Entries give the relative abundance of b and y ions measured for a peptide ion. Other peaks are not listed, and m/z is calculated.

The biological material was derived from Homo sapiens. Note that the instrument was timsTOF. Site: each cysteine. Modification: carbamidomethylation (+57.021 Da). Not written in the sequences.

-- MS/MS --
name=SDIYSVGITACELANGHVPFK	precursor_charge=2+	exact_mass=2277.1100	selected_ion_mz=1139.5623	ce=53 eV
#ProductMz  Rel. Int.  label
391.2340  979  y3
479.2137  450  b4
566.2457  999  b5
665.3141  333  b6
684.3828  735  y6
835.4196  353  b8
869.4628  529  y8
936.4673  803  b9
1007.5044  343  b10
1342.6572  509  y12
1409.6617  568  b13
1443.7050  333  y13
1480.6989  490  b14

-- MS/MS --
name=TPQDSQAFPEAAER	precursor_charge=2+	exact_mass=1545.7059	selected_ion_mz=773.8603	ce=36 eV
#ProductMz  Rel. Int.  label
442.1932  546  b4
446.2358  914  y4
529.2253  999  b5
575.2784  393  y5
657.2839  649  b6
672.3311  316  y6
819.3995  393  y7
875.3894  376  b8
890.4366  299  y8
1101.4847  709  b10
1220.5542  384  y11
1348.6128  444  y12

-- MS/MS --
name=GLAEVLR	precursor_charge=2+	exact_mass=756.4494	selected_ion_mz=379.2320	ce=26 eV
#ProductMz  Rel. Int.  label
242.1499  183  b3
288.2030  198  y2
371.1925  170  b4
387.2714  175  y3
470.2609  108  b5
516.3140  999  y4
583.3450  65  b6

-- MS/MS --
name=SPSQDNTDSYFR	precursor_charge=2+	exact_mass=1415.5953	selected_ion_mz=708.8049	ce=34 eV
#ProductMz  Rel. Int.  label
400.1827  384  b4
485.2507  594  y3
515.2096  734  b5
687.3097  482  y5
788.3574  447  y6
845.3271  755  b8
902.4003  391  y7
1017.4272  999  y8
1145.4858  496  y9
1232.5178  454  y10
1329.5706  377  y11

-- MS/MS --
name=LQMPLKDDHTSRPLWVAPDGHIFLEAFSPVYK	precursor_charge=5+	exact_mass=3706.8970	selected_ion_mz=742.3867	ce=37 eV
#ProductMz  Rel. Int.  label
310.1761  536  y2
373.1904  999  b3
506.2973  601  y4
590.2950  239  b10^2+
593.3293  753  y5
740.3978  622  y6
826.4492  442  b7
909.9696  934  b15^2+
940.4775  543  y8
941.4761  449  b8
945.4935  905  y17^2+
995.0224  724  b17^2+
1053.5615  572  y9
1143.6016  188  y20^2+
1200.6299  203  y10
1315.6919  376  y23^2+

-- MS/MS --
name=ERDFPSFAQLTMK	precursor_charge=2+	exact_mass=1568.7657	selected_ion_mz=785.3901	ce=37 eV
#ProductMz  Rel. Int.  label
278.1533  671  y2
379.2010  291  y3
620.3436  174  y5
645.2991  999  b5
691.3807  534  y6
879.3995  307  b7
925.4811  296  y8
950.4366  233  b8
1022.5339  243  y9
1078.4952  407  b9
1169.6023  354  y10
1292.6270  164  b11

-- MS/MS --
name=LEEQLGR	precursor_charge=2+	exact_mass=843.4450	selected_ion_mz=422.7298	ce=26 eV
#ProductMz  Rel. Int.  label
232.1404  81  y2
243.1339  71  b2
345.2245  109  y3
372.1765  76  b3
473.2831  142  y4
500.2351  89  b4
602.3256  999  y5
731.3682  132  y6

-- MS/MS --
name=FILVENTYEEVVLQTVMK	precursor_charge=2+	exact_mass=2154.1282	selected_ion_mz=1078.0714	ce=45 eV
#ProductMz  Rel. Int.  label
261.1598  579  b2
278.1533  313  y2
374.2438  999  b3
377.2217  277  y3
473.3122  593  b4
478.2694  364  y4
602.3548  215  b5
606.3279  193  y5
716.3978  280  b6
719.4120  73  y6
817.4454  397  b7
818.4804  255  y7
917.5488  190  y8
980.5088  87  b8
1046.5914  185  y9
1109.5514  140  b9
1175.6340  104  y10
1238.5940  101  b10
1337.6624  134  b11
1338.6974  204  y11
1436.7308  210  b12
1439.7450  92  y12
1553.7880  157  y13
1682.8306  64  y14

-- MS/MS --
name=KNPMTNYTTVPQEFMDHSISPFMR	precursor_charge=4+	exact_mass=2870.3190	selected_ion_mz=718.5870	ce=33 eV
#ProductMz  Rel. Int.  label
243.1452  91  b2
425.1998  216  b7^2+
453.2278  93  y3
471.2384  273  b4
475.7237  290  b8^2+
550.2806  206  y4
572.2861  225  b5
637.3126  129  y5
686.3290  386  b6
688.3373  103  b12^2+
748.8367  137  y12^2+
750.3967  240  y6
752.8586  211  b13^2+
812.8660  144  y13^2+
837.4287  134  y7
849.3923  180  b7
861.3923  999  y14^2+
910.9266  249  y15^2+
950.4400  271  b8
961.4504  211  y16^2+
974.4877  134  y8
1011.9742  185  y17^2+
1051.4877  295  b9
1089.5146  125  y9
1150.5273  91  y19^2+
1150.5562  218  b10
1220.5551  84  y10
1496.6661  101  y12

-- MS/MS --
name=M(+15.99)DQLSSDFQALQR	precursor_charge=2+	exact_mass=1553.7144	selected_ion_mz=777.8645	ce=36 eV
#ProductMz  Rel. Int.  label
391.1282  999  b3
416.2616  822  y3
487.2987  974  y4
504.2122  557  b4
591.2443  607  b5
615.3573  734  y5
762.4257  557  y6
964.4847  974  y8
1051.5167  683  y9

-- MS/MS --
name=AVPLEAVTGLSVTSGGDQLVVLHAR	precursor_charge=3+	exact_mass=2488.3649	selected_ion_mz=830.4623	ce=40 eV
#ProductMz  Rel. Int.  label
246.1561  221  y2
268.1656  162  b3
347.7216  266  y6^2+
381.2496  187  b4
383.2150  280  y3
468.2929  999  y8^2+
496.2990  520  y4
510.2922  702  b5
525.8063  395  y9^2+
554.3171  168  y10^2+
581.3293  157  b6
582.8278  411  y11^2+
595.3674  702  y5
626.3439  389  y12^2+
676.8677  280  y13^2+
680.3978  187  b7
694.4359  397  y6
726.4019  448  y14^2+
769.9179  798  y15^2+
781.4454  588  b8
807.5200  361  y7
826.4600  532  y16^2+
854.9706  504  y17^2+
905.4945  439  y18^2+
935.5785  90  y8
951.5510  81  b10
955.0287  308  y19^2+
990.5473  445  y20^2+
1038.5830  151  b11
1050.6055  115  y9
1055.0686  515  y21^2+
1107.6270  243  y10
1111.6106  151  y22^2+
1160.1370  168  y23^2+
1164.6484  129  y11
1251.6804  215  y12
1352.7281  327  y13
1451.7965  227  y14
1538.8285  162  y15